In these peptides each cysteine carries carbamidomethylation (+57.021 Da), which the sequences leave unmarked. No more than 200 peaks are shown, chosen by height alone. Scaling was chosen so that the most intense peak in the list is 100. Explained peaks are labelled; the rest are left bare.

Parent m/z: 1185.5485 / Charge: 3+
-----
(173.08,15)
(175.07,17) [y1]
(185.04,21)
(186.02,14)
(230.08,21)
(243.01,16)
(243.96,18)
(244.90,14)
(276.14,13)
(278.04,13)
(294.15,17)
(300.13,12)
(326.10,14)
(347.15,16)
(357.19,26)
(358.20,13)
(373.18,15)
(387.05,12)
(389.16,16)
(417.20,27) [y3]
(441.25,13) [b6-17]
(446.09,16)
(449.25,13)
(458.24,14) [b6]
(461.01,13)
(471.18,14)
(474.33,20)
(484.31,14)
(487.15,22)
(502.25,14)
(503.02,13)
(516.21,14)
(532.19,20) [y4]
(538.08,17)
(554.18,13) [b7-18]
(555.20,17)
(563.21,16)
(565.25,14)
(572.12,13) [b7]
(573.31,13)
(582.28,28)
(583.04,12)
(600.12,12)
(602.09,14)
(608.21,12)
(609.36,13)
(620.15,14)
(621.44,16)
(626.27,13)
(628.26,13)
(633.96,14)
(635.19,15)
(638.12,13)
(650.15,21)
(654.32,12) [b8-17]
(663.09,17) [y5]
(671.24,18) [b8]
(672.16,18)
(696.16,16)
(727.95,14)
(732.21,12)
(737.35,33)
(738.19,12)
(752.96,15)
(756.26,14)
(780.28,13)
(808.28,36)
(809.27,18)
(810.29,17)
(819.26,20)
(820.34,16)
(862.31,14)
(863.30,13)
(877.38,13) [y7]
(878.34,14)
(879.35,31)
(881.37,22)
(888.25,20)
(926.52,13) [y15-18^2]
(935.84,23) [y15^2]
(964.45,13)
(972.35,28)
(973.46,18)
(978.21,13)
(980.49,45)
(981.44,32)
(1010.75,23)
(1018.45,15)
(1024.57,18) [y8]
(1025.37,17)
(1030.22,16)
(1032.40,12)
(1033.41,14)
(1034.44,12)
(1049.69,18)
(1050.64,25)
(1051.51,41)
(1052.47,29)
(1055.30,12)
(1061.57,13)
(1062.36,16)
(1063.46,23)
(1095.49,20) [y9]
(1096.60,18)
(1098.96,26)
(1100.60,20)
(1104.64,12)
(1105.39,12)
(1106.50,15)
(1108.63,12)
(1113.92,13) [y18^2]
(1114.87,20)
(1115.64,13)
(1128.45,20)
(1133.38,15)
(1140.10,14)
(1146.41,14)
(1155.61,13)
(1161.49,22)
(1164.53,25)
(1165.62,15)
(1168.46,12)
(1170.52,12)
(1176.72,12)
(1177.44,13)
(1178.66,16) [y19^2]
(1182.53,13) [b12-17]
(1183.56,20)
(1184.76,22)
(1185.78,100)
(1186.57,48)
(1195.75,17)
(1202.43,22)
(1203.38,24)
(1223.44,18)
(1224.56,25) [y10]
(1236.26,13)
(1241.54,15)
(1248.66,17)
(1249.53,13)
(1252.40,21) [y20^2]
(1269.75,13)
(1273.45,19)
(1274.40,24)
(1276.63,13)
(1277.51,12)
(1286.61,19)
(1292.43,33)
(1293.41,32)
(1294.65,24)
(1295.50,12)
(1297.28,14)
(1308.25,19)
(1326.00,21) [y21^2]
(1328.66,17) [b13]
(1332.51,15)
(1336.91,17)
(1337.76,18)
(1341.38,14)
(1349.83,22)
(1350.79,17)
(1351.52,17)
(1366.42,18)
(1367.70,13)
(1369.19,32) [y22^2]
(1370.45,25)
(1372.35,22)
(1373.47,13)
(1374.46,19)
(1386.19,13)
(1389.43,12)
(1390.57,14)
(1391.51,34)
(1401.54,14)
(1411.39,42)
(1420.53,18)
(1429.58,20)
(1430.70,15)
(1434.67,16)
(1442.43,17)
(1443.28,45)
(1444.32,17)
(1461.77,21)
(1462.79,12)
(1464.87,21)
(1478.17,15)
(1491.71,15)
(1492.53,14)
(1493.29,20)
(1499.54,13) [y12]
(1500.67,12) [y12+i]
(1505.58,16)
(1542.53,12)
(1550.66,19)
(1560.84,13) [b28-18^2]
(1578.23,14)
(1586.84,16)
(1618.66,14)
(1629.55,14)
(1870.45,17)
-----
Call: AGGANSNVFSM(+15.99)FEQTQIQEFKEAFTIMDQNR (prob. 99%)
Modified residues: oxidation on M11
Molecular formula: C153H232N42O52S2
Precursor mass error: -0.2 ppm
Explained intensity: 12%
Order not fixed by the main ion series: A1-S6, Q14-Q16, I17-E19, F20-K21, T25-I26, Q29-N30

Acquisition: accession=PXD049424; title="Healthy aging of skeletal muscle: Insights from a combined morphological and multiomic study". Source organism: Homo sapiens. Label-free proteomic profiling of healthy human skeletal muscle biopsies from two groups, to describe molecular differences in muscle under physiological conditions. The proteomes of the two groups were compared as part of a combined morphological, transcriptomic and proteomic study. The sample: material: skeletal muscle biopsy; clinical group: healthy (no neuromuscular disorder); extract: whole tissue protein lysate, tryptic digest. Proteolysis was carried out with trypsin. Peptides were fragmented with HCD and the spectra were recorded on Orbitrap Fusion Lumos. Fragment tolerance: 0.5 m/z.